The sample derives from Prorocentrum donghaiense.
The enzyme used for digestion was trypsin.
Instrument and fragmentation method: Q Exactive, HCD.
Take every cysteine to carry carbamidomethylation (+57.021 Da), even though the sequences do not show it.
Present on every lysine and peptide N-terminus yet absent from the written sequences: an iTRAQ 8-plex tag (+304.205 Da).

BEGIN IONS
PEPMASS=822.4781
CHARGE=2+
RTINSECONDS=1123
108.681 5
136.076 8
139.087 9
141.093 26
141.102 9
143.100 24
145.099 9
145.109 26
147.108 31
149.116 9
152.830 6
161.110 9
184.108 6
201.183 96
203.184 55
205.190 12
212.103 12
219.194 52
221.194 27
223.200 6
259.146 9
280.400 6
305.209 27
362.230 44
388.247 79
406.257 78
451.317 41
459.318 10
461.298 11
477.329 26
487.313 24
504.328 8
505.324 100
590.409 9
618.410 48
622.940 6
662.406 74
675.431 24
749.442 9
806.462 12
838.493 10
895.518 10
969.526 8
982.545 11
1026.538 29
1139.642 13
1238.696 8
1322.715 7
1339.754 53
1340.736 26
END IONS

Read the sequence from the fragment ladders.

Given a precursor m/z of 822.4781 and a charge of 2+, the neutral mass equals 1642.942 Da.

y ions, from the C-terminus, starting at water plus a proton (19.018):
y1 451.317: +432.299 = K(+304.21)
y3 662.406: +211.089 = perhaps N + P (order unknown)
y4 749.442: +87.036 = S
y5 806.462: +57.020 = G
y6 969.526: +163.064 = Y
y7 1026.538: +57.012 = G
y9 1238.696: +212.158 = perhaps L/I + V (order unknown)
Gap between the last y ion and the whole peptide (MH+): 405.25 = T with the terminal +304.21

Here is the b series, read from the N-terminus and starting from a proton (1.007):
b1 406.257: +405.250 = T with the terminal +304.21
b2 505.324: +99.067 = V
b3 618.410: +113.086 = L/I
b4 675.431: +57.021 = G
b5 838.493: +163.062 = Y
b6 895.518: +57.025 = G
b7 982.545: +87.027 = S
Subtracting water and the last b ion from MH+: 643.39 = unidentified residues

Sequence with mass gaps: TVLGYGS(211.089 Da)K. Each L may be isoleucine.

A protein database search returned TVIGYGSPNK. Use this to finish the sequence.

- PN: calculated 211.096, observed 211.089
The peptide's calculated mass is 1642.950 Da.

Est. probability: 0.99
Marked peaks: imm Y = 136.076, internal-PN-CO = 184.108, internal-PN = 212.103, whole tag = 305.209, b1 = 406.257, y1 = 451.317, a2 = 477.329, b2-H2O = 487.313, b2 = 505.324, a3 = 590.409, b3 = 618.410, y3 = 662.406, b4 = 675.431, y4 = 749.442, y5 = 806.462, b5 = 838.493, b6 = 895.518, y6 = 969.526, b7 = 982.545, y7 = 1026.538, y9 = 1238.696